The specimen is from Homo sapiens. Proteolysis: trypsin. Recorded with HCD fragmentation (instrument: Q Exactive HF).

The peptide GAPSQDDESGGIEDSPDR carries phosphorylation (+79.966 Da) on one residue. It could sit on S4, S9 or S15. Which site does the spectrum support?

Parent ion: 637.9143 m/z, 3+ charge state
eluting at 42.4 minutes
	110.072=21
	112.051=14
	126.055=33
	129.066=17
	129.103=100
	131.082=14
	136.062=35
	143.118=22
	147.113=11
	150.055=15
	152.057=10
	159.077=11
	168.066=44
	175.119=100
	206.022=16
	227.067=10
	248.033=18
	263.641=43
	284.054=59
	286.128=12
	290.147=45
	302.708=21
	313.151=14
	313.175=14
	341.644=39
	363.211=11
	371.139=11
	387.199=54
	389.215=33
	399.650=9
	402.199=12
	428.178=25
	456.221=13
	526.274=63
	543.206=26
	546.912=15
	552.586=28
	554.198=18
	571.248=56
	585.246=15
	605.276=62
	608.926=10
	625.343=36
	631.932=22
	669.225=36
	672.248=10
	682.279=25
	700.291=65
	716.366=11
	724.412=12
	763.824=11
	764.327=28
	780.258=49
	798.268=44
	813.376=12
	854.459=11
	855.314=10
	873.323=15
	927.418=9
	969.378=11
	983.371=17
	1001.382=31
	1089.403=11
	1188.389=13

Fits S15, not S9: y(5) at 669.225, y(6) at 798.268 and b(11) at 1001.382. y(5) at 669.225, y(6) at 798.268 and b(11) at 1001.382 will fit S15 but will not fit S4. Assigned site S15: GAPSQDDESGGIEDS(ph)PDR.

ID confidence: confident, 99%
Interpreted peaks: {"175.12": "y(1)", "290.15": "y(2)", "387.20": "y(3)", "554.20": "y(4)", "669.23": "y(5)", "798.27": "y(6)", "129.07": "b(2)", "313.15": "b(4)", "1001.38": "b(11)", "456.22": "y(4)-H3PO4", "571.25": "y(5)-H3PO4", "286.13": "y(5)-H3PO4++", "700.29": "y(6)-H3PO4", "780.26": "y(6)-H2O", "813.38": "y(7)-H3PO4", "927.42": "y(9)-H3PO4", "983.37": "b(11)-H2O", "428.18": "int(PSQD)", "543.21": "int(PSQDD)", "672.25": "int(PSQDDE)"}